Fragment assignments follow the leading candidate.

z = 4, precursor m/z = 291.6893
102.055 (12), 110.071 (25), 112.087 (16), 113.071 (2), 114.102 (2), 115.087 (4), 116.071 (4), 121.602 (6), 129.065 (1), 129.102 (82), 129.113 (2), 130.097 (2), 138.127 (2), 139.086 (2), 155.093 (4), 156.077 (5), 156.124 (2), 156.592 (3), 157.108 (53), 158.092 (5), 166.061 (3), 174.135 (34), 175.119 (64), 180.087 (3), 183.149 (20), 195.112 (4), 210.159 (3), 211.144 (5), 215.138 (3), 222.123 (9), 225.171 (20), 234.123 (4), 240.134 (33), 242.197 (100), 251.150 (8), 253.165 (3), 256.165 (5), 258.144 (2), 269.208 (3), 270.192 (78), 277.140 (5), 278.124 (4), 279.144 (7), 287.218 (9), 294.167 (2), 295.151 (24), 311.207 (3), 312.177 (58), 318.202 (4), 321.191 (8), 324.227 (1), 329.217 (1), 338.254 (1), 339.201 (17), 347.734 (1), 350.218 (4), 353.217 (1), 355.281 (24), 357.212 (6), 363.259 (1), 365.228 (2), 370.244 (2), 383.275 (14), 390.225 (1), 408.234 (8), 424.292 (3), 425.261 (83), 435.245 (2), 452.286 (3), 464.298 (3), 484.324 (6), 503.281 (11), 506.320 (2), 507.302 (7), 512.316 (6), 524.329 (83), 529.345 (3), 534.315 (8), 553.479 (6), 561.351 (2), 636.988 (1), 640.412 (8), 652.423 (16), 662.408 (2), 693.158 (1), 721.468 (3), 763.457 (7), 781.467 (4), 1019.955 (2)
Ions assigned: imm E = 102.055, imm H = 110.071, imm R-NH3 = 112.087, a1 = 129.113, y2++ = 156.592, y1-H2O = 157.108, y1-NH3 = 158.092, y1 = 175.119, int. EK-H2O = 240.134, a2 = 242.197, int. IH = 251.150, b2-NH3 = 253.165, int. EK = 258.144, b2 = 270.192, y2-H2O = 294.167, y2-NH3 = 295.151, y2 = 312.177, y5-NH3++ = 318.202, int. EKV-H2O = 339.201, int. VIH = 350.218, a3 = 355.281, int. EKV = 357.212, b6++ = 370.244, b3 = 383.275, y3-NH3 = 408.234, y3 = 425.261, a4 = 484.324, y4-H2O = 506.320, y4-NH3 = 507.302, b4 = 512.316, y4 = 524.329, b5 = 640.412, y5 = 652.423, b6-H2O = 721.468, y6-H2O = 763.457, y6 = 781.467
Best match: RIIEKVIHR
Conf.: 0.99
Mods: none | Molecular formula: C52H94N18O12 | Protein's organism: Homo sapiens | Measured neutral mass: 1162.728 Da

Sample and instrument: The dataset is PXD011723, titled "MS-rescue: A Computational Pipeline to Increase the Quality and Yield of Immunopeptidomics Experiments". This one is from Homo sapiens. No enzymatic digestion preceded the measurement of these peptides. Spectrometer: Orbitrap Fusion Lumos.